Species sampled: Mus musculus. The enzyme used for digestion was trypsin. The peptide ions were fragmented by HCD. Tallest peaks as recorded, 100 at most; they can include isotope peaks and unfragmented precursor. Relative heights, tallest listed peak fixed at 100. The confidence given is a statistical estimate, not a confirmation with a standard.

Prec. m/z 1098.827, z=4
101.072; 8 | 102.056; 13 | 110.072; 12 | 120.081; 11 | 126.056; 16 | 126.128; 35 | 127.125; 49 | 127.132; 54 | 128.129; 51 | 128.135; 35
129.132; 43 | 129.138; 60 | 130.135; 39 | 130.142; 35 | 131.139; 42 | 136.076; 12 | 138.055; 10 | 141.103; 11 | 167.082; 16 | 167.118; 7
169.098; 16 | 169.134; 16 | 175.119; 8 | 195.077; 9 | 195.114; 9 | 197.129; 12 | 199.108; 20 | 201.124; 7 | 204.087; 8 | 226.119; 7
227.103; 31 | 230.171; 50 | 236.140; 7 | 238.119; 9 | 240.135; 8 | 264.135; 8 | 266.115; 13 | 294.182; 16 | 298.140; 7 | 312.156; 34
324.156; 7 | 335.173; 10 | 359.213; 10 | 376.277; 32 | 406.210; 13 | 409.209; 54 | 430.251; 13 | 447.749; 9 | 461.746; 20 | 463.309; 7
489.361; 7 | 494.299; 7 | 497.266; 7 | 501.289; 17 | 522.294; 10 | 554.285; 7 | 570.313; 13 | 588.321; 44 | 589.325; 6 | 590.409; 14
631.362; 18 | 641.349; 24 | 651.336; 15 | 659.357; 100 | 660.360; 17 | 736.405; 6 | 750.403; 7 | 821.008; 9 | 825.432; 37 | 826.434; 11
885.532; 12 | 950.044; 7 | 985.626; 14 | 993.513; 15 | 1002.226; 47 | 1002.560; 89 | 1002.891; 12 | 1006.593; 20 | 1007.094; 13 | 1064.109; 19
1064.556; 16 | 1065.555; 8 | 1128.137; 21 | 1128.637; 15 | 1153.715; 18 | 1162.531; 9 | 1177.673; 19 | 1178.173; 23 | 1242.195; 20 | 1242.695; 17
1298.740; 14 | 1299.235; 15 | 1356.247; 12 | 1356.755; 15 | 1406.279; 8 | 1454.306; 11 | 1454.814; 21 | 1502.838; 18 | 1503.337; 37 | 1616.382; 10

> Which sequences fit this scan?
{"(tmt)-EAASAPS(ph)PAAPEPPVDIEVQDLEEFALRPAPQGITIK(tmt)": "99%"}

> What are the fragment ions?
- 101.072: imm Q
- 102.056: imm E
- 120.081: imm F
- 126.128: tag reporter
- 127.125: tag reporter
- 127.132: tag reporter
- 128.129: tag reporter
- 128.135: tag reporter
- 129.132: tag reporter
- 129.138: tag reporter
- 130.135: tag reporter
- 130.142: tag reporter
- 131.139: tag reporter
- 141.103: int. AP-28
- 167.118: int. PP-28
- 169.098: int. AP
- 169.134: int. PV-28
- 195.114: int. PP
- 197.129: int. PV
- 199.108: int. PE-28
- 226.119: int. PQ
- 227.103: int. PE
- 230.171: whole tag
- 240.135: int. PAA
- 294.182: int. PPV
- 298.140: int. APE
- 312.156: int. PVD
- 324.156: int. PEP
- 359.213: b1
- 376.277: y1
- 409.209: int. PPVD
- 430.251: b2
- 489.361: y2
- 501.289: b3
- 522.294: int. PPVDI
- 554.285: int. PVDIE
- 570.313: b4-18
- 588.321: b4
- 589.325: b4 isotope
- 590.409: y3
- 631.362: a5
- 641.349: b5-18
- 651.336: int. PPVDIE
- 659.357: b5
- 660.360: b5 isotope
- 821.008: y13^2+
- 825.432: b7-98
- 826.434: b7-98 isotope
- 885.532: y14^2+
- 950.044: y15^2+
- 985.626: y7
- 993.513: b9-98
- 1002.226: y25^3+
- 1002.560: y25^3+ isotope
- 1002.891: y25^3+ 2nd isotope
- 1006.593: y16^2+
- 1007.094: y16^2+ isotope
- 1064.109: y17^2+
- 1064.556: b10-98
- 1065.555: b10-98 isotope
- 1128.137: y18^2+
- 1128.637: y18^2+ isotope
- 1153.715: y9
- 1162.531: b10
- 1177.673: y19^2+
- 1178.173: y19^2+ isotope
- 1242.195: y20^2+
- 1242.695: y20^2+ isotope
- 1298.740: y21^2+
- 1299.235: y21^2+ isotope
- 1356.247: y22^2+
- 1356.755: y22^2+ isotope
- 1454.306: y24^2+
- 1454.814: y24^2+ isotope
- 1502.838: y25^2+
- 1503.337: y25^2+ isotope

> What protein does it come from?
Tubby protein (Tub, P50586), residues 229 to 265.